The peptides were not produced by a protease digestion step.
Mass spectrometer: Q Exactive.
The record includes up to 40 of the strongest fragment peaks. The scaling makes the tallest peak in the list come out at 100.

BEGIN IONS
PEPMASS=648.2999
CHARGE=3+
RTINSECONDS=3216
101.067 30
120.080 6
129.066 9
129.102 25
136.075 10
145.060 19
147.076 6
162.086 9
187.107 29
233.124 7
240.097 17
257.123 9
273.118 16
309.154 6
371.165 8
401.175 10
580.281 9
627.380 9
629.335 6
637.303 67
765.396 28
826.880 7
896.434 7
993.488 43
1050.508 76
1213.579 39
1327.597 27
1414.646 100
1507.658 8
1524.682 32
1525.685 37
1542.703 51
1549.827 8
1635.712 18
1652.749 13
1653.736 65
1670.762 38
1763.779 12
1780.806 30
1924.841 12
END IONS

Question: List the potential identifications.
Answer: SGQQQSNYGPMKGGSFGGR (high)

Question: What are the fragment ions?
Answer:
ion	m/z
y14	1414.646
y11	1050.508
y7	637.303
y16-NH3	1653.736
y15	1542.703
y10	993.488
y12	1213.579
y16	1670.762
y15-NH3	1525.685
y15-H2O	1524.682
y17-H2O	1780.806
y8	765.396
b2	145.060
b3	273.118
y16-H2O	1652.749
b4	401.175
Y immonium	136.075
y6	580.281
int(QQ)	257.123
b15	1507.658
y9	896.434
y16-H2O²⁺	826.880
F immonium	120.080

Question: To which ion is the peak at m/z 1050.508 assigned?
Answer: Peak m/z 1050.508 -> y11: the last 11 residues (GPMKGGSFGGR), charge 1+.

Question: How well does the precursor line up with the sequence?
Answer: Error in ppm: +1.4 (calculated m/z 648.2990).

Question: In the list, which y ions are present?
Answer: y6, y7, y8, y9, y10, y11, y12, y14, y15 and y16.